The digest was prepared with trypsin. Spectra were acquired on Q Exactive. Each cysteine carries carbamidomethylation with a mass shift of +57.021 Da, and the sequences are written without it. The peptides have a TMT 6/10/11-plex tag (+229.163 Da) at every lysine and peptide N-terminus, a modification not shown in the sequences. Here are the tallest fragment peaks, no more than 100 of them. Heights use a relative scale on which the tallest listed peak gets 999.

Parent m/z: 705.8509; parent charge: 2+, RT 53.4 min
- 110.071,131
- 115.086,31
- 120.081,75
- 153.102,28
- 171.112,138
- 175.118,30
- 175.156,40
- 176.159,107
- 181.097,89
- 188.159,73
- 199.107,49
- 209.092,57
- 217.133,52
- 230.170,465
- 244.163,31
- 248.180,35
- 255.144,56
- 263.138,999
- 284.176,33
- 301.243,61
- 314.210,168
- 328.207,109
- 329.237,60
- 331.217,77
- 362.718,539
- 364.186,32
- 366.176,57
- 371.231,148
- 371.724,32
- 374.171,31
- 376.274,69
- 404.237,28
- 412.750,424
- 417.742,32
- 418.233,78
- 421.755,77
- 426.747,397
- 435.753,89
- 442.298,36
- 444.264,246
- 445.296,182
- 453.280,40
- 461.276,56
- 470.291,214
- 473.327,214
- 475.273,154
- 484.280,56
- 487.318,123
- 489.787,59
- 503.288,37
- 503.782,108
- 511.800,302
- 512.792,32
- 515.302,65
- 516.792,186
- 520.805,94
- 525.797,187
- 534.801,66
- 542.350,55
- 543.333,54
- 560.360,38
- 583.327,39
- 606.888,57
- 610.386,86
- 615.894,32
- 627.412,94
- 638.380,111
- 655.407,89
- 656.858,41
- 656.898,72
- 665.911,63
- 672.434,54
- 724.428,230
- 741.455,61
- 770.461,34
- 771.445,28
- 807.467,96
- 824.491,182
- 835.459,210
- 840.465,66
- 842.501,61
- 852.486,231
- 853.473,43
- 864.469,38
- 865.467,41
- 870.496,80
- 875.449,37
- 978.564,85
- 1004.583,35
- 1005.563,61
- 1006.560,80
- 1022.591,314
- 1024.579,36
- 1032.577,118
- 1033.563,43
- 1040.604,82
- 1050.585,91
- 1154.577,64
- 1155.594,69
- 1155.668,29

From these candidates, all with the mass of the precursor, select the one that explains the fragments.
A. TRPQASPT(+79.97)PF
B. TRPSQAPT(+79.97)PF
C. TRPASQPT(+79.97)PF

C fits best. In terms of matched b and y ions, the counts are 6 for A, 6 for B and 8 for C.

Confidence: 0.95
Competing matches: TRPAS(+79.97)QPTPF [0.05]
Fragment ions for the first candidate:
263.138	y2
362.718	b5-H2O 2+
230.170	tag ion
426.747	b6-H2O 2+
852.486	b6-H2O
724.428	b5-H2O
470.291	b2-NH3
525.797	b8-H3PO4 2+
475.273	b7-H2O 2+
487.318	b2
638.380	b4-NH3
627.412	a4
1050.585	b8-H3PO4
435.753	b6 2+
655.407	b4
870.496	b6
331.217	b1
120.081	F immonium
842.501	a6
484.280	b7 2+
853.473	b6-NH3
656.858	precursor-H3PO4 2+
371.724	b5 2+